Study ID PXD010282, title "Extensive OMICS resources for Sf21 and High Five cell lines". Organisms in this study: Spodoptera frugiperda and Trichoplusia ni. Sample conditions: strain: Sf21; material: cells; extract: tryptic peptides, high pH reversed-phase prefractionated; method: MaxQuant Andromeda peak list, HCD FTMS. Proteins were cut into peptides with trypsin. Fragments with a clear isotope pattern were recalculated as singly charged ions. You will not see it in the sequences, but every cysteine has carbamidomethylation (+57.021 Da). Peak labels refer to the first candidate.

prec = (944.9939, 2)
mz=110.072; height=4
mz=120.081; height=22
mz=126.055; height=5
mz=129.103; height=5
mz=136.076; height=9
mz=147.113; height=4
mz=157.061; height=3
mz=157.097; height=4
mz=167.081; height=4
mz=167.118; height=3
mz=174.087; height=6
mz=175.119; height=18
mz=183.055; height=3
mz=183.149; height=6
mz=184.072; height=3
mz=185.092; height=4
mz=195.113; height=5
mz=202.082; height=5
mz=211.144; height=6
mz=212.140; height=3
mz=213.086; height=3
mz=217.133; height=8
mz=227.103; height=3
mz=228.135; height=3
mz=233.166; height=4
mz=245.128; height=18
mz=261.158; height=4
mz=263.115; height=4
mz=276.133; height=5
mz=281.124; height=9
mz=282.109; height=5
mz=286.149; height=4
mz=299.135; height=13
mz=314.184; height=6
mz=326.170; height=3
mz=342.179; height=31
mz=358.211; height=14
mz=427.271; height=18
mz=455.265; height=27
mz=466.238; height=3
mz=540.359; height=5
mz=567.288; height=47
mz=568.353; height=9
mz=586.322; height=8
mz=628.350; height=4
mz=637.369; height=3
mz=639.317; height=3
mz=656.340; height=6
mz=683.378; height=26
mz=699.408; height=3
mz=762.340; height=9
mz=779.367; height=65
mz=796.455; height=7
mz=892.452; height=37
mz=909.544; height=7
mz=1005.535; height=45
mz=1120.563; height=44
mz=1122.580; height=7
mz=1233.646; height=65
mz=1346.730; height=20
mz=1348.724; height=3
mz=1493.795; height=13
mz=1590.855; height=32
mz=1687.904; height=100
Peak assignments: 175.12 y1, 466.24 y3, 567.29 y4, 779.37 y6, 892.45 y7, 1005.54 y8, 1120.56 y9, 1233.65 y10, 1346.73 y11, 1493.80 y12, 1590.86 y13, 1687.90 y14, 202.08 b2, 299.14 b3, 656.34 b6, 286.15 y2-NH3, 762.34 y6-NH3, 184.07 b2-H2O, 281.12 b3-H2O, 282.11 b3-NH3, 639.32 b6-NH3, 174.09 a2, 157.10 internal SP-CO, 167.08 internal SP-H2O, 167.12 internal PP-CO, 183.15 internal LP-CO, 185.09 internal SP, 195.11 internal PP, 211.14 internal LP, 213.09 internal PD, 217.13 internal PF-CO, 233.17 internal FI-CO, 245.13 internal PF, 261.16 internal FI, 326.17 internal LPD, 342.18 internal PPF, 358.21 internal PFI, 455.27 internal PPFI, 568.35 internal PPFIL, 586.32 internal PFILD, 683.38 internal PPFILD, 699.41 internal PFILDI, 120.08 imm(F), 136.08 imm(Y)
Call: NSPPFILDILPDTYQR [almost certain, 99%]
Calculated monoisotopic mass: 1887.9731 Da
Backbone bonds with an ion: 12 of 15
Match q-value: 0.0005
Measured neutral mass: 1887.973 Da